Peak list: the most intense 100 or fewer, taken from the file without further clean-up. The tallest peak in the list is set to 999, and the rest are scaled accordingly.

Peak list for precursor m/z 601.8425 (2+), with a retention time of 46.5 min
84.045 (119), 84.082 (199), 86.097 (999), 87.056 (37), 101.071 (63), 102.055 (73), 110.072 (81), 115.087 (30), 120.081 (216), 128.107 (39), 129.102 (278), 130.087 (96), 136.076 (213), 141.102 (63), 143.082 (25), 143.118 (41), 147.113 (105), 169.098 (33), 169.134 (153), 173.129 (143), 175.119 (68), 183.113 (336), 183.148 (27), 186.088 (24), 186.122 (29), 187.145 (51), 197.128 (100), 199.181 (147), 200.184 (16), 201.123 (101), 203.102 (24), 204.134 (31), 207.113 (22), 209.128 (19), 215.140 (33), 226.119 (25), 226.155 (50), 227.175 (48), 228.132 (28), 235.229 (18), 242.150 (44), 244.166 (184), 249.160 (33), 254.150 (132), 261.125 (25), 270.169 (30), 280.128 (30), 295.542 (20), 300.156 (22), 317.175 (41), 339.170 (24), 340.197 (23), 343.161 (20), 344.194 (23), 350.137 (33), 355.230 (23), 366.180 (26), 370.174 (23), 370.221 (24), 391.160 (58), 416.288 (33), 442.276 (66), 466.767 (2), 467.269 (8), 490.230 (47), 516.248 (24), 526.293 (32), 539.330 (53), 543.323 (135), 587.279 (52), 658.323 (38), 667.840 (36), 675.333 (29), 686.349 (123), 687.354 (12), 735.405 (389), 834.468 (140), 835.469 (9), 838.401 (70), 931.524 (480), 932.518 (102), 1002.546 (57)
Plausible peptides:
* VTAPVFD(cam)AVVK: likely
Observed mass: 1201.670 Da
Interpreted peaks:
147.113  y1+
416.288  y4+
735.405  y6+
834.468  y7+
931.524  y8+
1002.546  y9+
201.123  b2+
129.102  y1-H2O+
130.087  y1-NH3+
183.113  b2-H2O+
254.150  b3-H2O+
173.129  a2+
244.166  a3+
343.161  internal D(cam)AV
344.194  internal PVF
391.160  internal FD(cam)A
490.230  internal VFD(cam)A
516.248  internal PVFD(cam)
587.279  internal PVFD(cam)A
686.349  internal PVFD(cam)AV
84.082  Imm-K-NH3
120.081  Imm-F
687.354  internal PVFD(cam)AV iso1
835.469  y7+ iso1

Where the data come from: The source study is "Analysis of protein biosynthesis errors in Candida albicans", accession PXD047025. Taxon: Candida albicans. Recorded for this sample: strain: T0; genotype: wild type; material: cells; medium: YPD; time: exponential phase (OD 1.0-1.5). The digesting enzyme was trypsin. Tandem mass spectra were obtained on Q Exactive.